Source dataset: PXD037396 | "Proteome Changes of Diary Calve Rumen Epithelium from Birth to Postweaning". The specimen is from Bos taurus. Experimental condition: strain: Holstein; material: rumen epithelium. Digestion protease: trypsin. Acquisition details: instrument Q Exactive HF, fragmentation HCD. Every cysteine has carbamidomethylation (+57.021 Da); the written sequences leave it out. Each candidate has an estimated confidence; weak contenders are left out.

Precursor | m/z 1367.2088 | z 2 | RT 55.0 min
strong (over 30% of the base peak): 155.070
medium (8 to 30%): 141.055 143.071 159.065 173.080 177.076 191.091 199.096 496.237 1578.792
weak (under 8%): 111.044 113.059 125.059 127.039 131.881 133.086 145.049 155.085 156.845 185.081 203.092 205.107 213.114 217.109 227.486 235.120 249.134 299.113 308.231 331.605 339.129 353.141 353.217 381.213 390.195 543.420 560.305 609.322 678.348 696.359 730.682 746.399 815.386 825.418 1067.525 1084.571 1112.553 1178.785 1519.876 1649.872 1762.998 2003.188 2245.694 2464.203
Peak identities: y4 390.195, y6 +AV 560.305, y8 +SV 746.399, y11 +GTY 1067.525, y16 1578.792, y17(2+) +A 825.418, b4 381.213, b5 +D 496.237, b6 +L 609.322, b7 +S 696.359, b10 +FQL 1084.571, b7-H2O 678.348, a4 353.217
Likeliest peptide: [-17.0265]-QGIVDLSFQLAPEATLGTYSVAVADGK
How sure: 0.90
PTMs: cyclisation to pyroglutamate on the N-terminus; Chemical formula: C123H193N29O41; Monoisotopic mass: 2732.3909 Da; Precursor error: +4.5 ppm; Share of listed intensity explained: 16%; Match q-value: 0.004; Residues whose order the peaks leave open: Q1-V4, F8-L10, P12-L16, G17-Y19, S20-V21, A22-V23, A24-K27